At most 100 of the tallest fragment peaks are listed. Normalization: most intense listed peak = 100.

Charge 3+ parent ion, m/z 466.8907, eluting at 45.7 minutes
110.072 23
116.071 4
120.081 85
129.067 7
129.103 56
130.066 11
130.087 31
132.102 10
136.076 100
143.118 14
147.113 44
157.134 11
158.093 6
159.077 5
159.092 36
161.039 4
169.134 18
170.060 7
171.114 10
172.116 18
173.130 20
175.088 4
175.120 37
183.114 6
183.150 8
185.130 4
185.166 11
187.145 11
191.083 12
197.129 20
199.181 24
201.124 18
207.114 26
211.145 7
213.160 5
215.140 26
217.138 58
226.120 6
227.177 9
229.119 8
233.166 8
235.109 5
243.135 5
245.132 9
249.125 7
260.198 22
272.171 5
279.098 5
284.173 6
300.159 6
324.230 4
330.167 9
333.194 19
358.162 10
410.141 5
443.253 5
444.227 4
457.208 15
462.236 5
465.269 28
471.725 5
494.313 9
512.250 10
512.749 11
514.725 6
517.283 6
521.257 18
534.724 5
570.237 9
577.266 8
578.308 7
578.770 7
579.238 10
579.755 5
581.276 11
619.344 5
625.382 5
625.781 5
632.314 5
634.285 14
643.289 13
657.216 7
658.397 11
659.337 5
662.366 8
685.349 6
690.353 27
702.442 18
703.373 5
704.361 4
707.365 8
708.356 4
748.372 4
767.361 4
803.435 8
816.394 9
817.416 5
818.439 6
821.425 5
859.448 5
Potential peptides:
#1 IEDVGKMNHENL, probability 65%
#2 anything else, probability 35%
Measured neutral mass: 1397.650 Da
Annotated peaks:
y1	132.10
y4	512.25
y8++	471.73
y9++	521.26
y10++	578.77
y11++	643.29
b2	243.14
b3	358.16
b8++	444.23
b9++	512.75
b10++	577.27
b11++	634.29
y2-NH3	229.12
b11-NH3++	625.78
a2	215.14
a3	330.17
H immonium	110.07

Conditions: Cleaved with trypsin. The spectra were recorded with HCD fragmentation.